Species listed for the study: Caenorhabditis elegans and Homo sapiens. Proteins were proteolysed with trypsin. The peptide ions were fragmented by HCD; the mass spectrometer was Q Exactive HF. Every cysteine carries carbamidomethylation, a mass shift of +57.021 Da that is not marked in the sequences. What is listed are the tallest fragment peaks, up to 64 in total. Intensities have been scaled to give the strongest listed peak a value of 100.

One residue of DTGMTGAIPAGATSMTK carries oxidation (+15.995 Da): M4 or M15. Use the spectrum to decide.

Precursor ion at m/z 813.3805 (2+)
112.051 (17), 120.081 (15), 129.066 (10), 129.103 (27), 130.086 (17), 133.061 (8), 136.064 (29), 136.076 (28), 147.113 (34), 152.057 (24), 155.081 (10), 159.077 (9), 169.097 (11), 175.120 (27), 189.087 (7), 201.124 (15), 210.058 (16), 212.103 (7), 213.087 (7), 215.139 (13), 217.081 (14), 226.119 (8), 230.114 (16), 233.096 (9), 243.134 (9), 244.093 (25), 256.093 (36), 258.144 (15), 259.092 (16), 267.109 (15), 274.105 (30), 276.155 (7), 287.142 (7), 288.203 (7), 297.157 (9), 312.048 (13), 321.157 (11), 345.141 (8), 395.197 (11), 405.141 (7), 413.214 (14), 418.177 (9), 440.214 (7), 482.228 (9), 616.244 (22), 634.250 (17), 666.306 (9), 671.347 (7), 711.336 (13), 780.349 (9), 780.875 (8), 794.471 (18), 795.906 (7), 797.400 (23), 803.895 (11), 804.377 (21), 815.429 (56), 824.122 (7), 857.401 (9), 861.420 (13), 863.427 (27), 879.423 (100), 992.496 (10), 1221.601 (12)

The ion evidence from b7 at 634.250, y7 at 711.336 and y9 at 879.423 matches a modified M15 and not a modification on M4. The site of modification is M15; the peptide is DTGMTGAIPAGATSM(ox)TK.

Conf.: confident
Assignments: {"y1-H2O": 129.10, "y1-NH3": 130.09, "y1": 147.11, "a2": 189.09, "int(TGA-H2O)": 212.10, "b2": 217.08, "int(PAG)": 226.12, "int(TGA)": 230.11, "b3-H2O": 256.09, "b3": 274.11, "int(PAGA)": 297.16, "y3": 395.20, "b4": 405.14, "y9²⁺": 440.21, "y4": 482.23, "b7-H2O": 616.24, "b7": 634.25, "y7": 711.34, "p-H2O²⁺": 804.38, "y9-CH4SO": 815.43, "y9-H2O": 861.42, "y9": 879.42, "y10": 992.50, "y13": 1221.60}